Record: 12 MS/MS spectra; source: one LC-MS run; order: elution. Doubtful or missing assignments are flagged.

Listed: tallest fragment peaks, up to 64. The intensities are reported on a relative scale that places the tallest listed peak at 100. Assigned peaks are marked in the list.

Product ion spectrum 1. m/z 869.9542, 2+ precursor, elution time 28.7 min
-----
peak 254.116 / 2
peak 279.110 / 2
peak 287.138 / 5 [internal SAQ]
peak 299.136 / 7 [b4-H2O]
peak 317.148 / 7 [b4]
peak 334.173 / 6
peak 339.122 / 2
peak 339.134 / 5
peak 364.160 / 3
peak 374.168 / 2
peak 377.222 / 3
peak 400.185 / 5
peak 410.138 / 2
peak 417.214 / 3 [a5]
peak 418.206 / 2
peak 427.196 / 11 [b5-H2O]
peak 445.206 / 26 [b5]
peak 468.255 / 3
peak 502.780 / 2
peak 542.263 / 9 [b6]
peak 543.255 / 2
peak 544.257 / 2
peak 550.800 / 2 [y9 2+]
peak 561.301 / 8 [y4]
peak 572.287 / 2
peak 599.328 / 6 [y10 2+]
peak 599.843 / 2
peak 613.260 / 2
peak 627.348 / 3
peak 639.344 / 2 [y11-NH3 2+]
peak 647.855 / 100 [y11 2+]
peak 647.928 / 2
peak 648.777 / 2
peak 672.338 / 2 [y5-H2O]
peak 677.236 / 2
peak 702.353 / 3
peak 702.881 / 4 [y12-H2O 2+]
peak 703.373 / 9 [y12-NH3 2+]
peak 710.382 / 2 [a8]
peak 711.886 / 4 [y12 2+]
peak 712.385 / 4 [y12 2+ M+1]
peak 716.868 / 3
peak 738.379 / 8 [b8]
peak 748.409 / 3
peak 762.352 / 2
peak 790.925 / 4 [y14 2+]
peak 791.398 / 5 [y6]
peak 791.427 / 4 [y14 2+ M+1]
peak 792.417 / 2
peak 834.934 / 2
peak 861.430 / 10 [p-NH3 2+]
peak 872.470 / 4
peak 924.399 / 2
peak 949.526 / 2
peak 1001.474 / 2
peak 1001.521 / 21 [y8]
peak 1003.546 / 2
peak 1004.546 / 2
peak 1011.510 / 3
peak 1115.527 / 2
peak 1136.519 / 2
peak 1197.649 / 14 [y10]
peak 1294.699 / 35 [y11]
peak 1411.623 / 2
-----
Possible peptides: {"SASAQPPVPLTEEEKR": "very high, 99%"}
Elemental formula: C74H123N21O27
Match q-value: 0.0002
Measured neutral mass: 1737.894 Da

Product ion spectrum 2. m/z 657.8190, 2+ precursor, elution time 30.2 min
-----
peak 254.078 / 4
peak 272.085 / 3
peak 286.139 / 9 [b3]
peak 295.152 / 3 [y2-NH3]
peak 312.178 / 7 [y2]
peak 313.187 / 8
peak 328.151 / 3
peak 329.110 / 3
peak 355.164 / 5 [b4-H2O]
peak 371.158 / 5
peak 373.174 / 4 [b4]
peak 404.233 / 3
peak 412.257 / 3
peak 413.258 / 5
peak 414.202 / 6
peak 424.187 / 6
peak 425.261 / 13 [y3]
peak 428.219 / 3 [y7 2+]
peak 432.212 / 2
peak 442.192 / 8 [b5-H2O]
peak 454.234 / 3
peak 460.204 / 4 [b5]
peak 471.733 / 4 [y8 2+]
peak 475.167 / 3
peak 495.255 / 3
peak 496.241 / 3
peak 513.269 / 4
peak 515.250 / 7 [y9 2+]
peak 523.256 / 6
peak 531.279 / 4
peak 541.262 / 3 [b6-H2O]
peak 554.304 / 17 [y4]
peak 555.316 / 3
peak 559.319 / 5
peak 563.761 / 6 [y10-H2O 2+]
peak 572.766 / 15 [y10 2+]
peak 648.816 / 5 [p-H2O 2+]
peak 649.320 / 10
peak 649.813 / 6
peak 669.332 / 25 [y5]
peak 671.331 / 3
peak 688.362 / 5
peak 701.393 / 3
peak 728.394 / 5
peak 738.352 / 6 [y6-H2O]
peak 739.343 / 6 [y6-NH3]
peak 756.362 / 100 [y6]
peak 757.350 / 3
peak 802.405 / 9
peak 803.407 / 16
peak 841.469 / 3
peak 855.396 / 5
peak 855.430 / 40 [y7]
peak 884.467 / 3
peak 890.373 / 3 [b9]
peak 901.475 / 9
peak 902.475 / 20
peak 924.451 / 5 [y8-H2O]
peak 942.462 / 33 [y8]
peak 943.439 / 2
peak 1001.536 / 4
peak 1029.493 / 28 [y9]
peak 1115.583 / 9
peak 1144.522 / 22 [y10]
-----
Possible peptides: {"GLDSSVSDEIHR": "very high, 99%"}
Elemental formula: C53H87N17O22
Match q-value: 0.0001
Measured neutral mass: 1313.623 Da

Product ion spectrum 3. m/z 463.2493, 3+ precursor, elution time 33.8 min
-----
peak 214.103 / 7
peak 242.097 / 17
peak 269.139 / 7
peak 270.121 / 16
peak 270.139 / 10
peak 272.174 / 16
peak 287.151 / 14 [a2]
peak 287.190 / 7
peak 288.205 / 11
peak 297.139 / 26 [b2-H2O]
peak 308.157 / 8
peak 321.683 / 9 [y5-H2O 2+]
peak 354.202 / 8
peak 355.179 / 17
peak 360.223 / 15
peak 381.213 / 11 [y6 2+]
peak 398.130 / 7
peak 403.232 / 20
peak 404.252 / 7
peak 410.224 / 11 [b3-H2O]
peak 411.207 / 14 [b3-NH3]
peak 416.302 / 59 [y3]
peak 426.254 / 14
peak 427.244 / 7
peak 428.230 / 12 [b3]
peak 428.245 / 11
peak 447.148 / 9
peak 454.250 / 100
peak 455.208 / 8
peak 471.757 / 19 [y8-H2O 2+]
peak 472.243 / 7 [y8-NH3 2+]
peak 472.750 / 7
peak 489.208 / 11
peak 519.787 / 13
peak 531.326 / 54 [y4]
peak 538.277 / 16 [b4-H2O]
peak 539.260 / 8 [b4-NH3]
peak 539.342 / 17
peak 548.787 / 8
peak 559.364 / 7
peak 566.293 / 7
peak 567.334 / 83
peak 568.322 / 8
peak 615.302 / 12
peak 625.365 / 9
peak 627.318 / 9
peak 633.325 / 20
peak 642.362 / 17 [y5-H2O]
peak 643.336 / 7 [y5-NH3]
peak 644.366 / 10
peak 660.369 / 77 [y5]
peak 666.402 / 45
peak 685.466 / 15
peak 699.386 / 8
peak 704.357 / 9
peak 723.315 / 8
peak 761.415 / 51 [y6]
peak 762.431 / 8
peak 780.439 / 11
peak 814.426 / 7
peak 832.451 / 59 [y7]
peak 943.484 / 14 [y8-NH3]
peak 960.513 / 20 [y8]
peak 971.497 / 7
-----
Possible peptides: {"QWIQATEDLRK": "very high, 99%"}
Elemental formula: C61H98N18O19
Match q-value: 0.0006
Measured neutral mass: 1386.726 Da

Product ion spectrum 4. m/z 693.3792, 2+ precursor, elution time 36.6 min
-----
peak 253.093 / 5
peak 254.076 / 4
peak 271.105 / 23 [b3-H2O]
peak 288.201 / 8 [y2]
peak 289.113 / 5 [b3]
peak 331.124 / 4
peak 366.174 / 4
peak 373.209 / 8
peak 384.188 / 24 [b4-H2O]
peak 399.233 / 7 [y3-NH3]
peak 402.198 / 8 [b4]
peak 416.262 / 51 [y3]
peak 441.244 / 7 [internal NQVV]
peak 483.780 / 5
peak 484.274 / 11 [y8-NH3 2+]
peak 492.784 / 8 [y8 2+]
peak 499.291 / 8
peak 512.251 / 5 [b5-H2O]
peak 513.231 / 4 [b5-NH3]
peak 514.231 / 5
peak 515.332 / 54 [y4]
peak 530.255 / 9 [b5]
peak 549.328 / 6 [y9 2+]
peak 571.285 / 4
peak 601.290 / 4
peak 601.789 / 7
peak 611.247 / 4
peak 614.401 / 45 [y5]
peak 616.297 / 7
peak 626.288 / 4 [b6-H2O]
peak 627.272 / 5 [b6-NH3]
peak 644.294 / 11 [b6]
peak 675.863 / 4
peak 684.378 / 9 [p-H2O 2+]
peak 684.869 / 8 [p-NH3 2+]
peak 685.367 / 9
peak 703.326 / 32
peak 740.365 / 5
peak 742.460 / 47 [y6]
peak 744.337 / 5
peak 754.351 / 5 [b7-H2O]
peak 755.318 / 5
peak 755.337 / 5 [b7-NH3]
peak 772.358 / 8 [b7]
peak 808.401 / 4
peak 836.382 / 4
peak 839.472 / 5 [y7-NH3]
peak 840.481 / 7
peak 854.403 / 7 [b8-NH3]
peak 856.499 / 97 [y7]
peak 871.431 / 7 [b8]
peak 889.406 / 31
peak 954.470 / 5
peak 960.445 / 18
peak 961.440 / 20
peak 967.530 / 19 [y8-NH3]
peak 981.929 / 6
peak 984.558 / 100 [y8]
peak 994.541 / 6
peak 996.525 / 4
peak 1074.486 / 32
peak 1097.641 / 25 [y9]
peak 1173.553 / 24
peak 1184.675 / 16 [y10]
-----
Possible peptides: {"NSSIQNQVVQLR": "very high, 99%"}
Elemental formula: C57H100N20O20
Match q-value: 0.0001
Measured neutral mass: 1384.744 Da
Likely interfering peptide: TIVNAWSNEPEK [z=2] - 373.209 y3 | 499.291 b5 | 616.297 y5 | 685.367 b6 | 703.326 y6 | 889.406 y7 | 960.445 y8 | 1074.486 y9 | 1173.553 y10

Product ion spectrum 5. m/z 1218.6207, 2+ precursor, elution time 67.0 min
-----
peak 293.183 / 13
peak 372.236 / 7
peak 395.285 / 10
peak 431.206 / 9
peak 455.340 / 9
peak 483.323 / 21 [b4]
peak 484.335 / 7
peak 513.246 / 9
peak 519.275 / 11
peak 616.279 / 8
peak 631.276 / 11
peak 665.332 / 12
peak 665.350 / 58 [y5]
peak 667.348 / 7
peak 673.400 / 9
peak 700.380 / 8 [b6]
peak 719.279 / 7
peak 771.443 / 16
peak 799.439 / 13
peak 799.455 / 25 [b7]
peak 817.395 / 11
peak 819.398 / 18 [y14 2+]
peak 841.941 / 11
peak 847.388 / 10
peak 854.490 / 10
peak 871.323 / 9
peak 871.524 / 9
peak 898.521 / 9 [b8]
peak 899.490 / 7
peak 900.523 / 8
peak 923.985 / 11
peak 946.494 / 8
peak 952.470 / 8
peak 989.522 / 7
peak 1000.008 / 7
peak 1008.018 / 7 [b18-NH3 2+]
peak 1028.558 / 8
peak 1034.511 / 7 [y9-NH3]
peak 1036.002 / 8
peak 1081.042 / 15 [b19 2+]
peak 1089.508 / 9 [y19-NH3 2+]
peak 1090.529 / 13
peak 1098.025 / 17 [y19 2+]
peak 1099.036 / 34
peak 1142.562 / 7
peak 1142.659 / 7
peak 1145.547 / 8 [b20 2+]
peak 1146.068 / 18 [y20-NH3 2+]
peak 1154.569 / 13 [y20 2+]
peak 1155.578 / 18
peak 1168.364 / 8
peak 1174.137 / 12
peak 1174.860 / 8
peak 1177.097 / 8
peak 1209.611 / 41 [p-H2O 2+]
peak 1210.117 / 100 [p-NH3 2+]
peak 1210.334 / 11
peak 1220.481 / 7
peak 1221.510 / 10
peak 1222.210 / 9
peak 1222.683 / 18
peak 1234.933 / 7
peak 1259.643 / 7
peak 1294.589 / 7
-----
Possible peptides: {"KLQIGC(cam)VVEDDKIGTDFLEEK": "high, 90%"}
Elemental formula: C106H174N26O37S
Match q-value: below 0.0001
Measured neutral mass: 2435.227 Da

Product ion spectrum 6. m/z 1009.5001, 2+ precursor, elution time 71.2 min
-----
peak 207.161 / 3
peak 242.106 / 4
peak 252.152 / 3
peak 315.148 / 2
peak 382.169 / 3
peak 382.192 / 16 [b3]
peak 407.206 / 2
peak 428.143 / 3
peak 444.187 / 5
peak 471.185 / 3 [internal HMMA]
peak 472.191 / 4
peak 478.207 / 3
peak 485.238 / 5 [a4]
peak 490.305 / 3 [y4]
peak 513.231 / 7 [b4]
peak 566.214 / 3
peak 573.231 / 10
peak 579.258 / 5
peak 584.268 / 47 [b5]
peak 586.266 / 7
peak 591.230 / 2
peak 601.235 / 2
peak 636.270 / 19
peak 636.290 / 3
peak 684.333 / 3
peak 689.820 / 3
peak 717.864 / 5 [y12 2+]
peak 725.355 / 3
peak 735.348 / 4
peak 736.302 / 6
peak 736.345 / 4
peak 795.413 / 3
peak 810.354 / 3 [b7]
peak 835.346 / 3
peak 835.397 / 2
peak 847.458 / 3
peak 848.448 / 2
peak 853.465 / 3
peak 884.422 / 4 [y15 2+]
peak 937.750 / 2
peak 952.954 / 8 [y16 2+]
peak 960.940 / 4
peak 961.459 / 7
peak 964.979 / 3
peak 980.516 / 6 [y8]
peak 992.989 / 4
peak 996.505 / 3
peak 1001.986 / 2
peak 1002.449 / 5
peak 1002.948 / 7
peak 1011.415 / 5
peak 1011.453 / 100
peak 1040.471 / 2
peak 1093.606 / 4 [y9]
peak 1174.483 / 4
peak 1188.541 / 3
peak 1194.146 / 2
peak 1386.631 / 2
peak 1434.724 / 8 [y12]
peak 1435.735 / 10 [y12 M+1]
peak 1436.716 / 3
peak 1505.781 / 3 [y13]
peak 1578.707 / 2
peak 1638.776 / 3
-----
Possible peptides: {"LHMMAPEDLQNFTTLTR": "very high, 99%"}
Elemental formula: C87H140N24O27S2
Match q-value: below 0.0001
Measured neutral mass: 2016.986 Da

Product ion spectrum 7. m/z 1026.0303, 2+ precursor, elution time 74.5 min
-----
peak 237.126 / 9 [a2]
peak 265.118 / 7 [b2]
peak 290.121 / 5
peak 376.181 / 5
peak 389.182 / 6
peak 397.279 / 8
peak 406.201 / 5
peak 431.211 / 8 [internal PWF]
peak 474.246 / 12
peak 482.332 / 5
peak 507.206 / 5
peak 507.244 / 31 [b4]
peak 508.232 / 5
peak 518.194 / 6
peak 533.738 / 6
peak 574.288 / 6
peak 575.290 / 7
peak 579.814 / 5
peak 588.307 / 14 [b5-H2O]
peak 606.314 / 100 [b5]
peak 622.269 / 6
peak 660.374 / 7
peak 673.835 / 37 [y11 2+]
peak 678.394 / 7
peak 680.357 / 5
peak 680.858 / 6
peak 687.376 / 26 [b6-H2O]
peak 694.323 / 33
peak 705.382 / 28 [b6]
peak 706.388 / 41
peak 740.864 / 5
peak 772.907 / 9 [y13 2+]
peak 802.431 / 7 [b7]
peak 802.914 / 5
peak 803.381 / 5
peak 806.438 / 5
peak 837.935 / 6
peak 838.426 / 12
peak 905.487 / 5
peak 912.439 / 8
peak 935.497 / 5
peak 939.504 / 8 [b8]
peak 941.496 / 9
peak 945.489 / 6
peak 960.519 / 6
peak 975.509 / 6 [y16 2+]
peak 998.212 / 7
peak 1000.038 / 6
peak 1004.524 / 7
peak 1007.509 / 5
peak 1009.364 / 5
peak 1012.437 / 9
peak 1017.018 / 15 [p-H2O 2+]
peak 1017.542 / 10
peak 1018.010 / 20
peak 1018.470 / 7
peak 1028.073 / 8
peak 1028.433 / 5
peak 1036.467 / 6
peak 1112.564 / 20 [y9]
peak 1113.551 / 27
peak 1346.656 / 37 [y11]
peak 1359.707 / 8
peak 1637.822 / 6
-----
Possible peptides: {"TYIEVVPHPWFYGSISR": "high, 90%"}
Elemental formula: C99H139N23O25
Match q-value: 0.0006
Measured neutral mass: 2050.046 Da

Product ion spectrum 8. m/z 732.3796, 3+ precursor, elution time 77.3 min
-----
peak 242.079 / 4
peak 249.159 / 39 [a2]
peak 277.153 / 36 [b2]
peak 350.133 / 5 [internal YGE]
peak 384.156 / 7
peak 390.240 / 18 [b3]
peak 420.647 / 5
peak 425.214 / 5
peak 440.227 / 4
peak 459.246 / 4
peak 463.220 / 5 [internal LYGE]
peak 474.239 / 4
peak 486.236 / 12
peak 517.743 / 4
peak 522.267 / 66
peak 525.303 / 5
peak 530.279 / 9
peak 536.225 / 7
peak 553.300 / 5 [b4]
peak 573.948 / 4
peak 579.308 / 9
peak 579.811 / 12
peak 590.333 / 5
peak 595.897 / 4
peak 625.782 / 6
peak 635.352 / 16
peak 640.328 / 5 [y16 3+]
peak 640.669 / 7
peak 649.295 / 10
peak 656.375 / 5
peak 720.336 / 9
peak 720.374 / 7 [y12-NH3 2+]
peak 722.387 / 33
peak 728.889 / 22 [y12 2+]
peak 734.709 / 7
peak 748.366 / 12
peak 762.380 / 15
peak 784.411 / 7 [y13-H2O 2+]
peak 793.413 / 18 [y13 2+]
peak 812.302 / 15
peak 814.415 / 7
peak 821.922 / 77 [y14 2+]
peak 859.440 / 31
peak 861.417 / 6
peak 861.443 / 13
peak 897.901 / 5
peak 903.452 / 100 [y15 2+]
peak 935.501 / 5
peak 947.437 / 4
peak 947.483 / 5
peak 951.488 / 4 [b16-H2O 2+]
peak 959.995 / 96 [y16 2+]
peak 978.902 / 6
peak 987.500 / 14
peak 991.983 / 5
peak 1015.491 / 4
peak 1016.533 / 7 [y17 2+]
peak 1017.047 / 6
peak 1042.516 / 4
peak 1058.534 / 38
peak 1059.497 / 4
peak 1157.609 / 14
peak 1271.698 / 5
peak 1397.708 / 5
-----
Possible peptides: {"YILYGEWVVAQHSIPYTR": "high, 90%"}
Elemental formula: C105H151N25O27
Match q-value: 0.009
Measured neutral mass: 2194.117 Da

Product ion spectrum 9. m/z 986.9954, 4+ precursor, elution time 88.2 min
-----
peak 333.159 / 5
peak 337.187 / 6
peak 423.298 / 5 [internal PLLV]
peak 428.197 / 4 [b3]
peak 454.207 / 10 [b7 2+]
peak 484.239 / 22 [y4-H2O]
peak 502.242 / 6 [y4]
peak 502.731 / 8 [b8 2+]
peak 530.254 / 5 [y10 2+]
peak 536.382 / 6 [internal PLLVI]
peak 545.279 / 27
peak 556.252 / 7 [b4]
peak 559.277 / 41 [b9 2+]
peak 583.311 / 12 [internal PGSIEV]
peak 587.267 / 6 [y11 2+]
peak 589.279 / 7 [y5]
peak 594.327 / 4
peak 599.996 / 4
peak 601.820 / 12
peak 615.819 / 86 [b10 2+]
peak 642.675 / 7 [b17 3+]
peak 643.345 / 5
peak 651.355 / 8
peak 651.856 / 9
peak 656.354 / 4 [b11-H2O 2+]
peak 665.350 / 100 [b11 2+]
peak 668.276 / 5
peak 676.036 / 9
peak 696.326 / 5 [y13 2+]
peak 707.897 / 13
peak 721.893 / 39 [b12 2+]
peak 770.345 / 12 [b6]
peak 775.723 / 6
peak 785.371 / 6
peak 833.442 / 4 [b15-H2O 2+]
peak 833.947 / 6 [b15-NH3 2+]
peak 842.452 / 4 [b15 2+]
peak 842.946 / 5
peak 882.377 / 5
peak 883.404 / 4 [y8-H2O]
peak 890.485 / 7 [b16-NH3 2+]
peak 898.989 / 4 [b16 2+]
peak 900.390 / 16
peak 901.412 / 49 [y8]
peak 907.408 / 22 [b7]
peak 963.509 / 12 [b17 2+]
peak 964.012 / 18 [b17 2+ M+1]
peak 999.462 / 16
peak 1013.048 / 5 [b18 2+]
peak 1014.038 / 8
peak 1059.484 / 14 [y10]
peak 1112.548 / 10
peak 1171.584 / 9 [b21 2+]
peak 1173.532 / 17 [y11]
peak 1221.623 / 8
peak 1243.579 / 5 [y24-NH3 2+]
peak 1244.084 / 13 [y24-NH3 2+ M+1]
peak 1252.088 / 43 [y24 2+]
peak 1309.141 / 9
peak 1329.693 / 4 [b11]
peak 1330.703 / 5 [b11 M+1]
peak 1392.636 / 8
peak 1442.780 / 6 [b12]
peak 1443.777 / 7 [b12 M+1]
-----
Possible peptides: {"(ac)-TFHQVDHPLLVIPGSIEVSDDVLFANASPSQSHMSK": "very high, 99%"}
Elemental formula: C175H270N46O56S
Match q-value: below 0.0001
Measured neutral mass: 3943.952 Da

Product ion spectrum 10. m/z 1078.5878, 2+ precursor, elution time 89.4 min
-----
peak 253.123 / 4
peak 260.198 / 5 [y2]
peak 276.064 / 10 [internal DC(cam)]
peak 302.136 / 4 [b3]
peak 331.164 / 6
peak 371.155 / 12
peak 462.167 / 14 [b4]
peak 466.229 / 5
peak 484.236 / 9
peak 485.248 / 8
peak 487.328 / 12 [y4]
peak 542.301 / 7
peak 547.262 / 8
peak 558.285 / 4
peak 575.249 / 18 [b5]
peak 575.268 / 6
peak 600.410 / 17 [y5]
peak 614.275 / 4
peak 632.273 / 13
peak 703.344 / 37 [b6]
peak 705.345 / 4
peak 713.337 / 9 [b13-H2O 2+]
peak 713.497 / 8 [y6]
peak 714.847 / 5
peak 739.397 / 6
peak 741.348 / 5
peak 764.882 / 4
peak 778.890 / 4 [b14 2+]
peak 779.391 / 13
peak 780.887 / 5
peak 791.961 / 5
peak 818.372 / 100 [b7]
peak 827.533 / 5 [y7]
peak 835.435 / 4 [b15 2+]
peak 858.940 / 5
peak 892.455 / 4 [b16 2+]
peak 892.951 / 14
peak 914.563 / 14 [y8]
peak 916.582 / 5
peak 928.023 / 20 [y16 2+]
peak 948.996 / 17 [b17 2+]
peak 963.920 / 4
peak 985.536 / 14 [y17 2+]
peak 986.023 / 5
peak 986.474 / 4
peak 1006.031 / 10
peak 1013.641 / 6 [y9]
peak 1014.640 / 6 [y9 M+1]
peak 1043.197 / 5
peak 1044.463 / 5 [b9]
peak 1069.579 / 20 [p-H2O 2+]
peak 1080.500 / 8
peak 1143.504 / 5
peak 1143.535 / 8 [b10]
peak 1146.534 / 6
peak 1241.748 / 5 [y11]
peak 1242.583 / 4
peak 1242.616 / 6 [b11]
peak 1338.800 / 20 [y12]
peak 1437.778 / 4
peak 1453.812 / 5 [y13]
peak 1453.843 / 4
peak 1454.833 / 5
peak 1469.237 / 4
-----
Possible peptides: {"SVDC(cam)LKDPEVVSNILNILK": "very high, 99%"}
Elemental formula: C94H162N24O31S
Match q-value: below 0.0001
Measured neutral mass: 2155.161 Da

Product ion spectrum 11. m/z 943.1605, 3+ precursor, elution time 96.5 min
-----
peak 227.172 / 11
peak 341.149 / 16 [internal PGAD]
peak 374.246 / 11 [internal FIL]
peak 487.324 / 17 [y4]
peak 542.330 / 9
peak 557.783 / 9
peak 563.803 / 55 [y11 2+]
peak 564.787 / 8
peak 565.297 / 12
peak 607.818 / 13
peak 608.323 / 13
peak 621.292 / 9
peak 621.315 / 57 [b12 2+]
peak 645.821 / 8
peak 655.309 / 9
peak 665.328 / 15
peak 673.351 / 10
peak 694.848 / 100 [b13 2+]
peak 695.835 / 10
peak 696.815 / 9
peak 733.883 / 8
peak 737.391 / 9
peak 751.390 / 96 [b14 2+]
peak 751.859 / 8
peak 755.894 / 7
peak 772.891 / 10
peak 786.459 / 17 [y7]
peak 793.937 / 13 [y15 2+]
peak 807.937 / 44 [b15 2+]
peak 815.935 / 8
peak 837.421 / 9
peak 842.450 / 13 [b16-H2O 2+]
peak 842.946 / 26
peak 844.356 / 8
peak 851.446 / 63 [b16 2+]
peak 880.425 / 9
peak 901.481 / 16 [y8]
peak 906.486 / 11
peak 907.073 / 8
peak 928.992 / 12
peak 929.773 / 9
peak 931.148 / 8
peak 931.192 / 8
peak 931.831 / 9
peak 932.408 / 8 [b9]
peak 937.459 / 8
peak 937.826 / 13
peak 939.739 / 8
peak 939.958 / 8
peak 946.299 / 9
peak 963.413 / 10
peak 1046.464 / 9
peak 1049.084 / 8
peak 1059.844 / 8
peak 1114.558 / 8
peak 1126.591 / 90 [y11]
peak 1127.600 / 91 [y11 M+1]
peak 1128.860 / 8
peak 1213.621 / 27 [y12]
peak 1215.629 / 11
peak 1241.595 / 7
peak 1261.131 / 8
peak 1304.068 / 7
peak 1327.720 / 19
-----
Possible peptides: {"SFSDSHSLAPIVFILSPGADPMAQLVK": "high, 90%"}
Elemental formula: C129H203N31O38S
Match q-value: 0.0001
Measured neutral mass: 2826.460 Da

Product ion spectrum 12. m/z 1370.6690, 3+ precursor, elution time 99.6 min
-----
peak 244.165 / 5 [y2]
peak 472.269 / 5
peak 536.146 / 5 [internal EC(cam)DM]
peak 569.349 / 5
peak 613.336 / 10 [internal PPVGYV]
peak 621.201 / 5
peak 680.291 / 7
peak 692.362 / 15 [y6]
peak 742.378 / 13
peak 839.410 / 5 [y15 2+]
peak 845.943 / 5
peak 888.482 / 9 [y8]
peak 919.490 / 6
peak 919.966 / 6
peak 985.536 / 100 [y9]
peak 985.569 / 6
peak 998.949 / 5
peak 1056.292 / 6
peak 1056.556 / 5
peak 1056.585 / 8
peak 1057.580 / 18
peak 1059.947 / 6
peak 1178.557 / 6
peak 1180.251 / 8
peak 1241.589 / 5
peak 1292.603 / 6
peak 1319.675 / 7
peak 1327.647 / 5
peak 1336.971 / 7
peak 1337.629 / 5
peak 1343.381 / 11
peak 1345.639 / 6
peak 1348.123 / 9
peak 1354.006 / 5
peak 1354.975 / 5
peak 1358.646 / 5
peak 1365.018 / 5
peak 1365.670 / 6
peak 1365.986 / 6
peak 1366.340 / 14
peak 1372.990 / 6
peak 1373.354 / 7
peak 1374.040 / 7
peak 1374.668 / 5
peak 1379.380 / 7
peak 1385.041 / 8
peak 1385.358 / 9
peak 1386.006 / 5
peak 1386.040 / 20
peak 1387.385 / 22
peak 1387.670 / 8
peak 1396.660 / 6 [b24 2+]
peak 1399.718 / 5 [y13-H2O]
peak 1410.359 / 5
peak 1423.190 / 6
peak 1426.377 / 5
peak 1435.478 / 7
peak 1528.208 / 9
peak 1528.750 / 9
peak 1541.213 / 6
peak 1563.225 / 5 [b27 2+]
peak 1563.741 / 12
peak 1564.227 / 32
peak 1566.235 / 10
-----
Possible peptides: {"NYELC(cam)VLELKPADAVSIIEC(cam)DMEVDFAPPVGYVEPK": "low, 60%"}
Measured neutral mass: 4108.985 Da

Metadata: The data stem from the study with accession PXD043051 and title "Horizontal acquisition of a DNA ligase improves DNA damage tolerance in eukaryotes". This one is from Adineta vaga. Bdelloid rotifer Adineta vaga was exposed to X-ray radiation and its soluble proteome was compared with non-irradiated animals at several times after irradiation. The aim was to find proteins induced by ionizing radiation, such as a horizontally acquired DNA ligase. The sample: material: whole animal soluble protein extract. The digestion used trypsin. These spectra were measured on timsTOF Pro.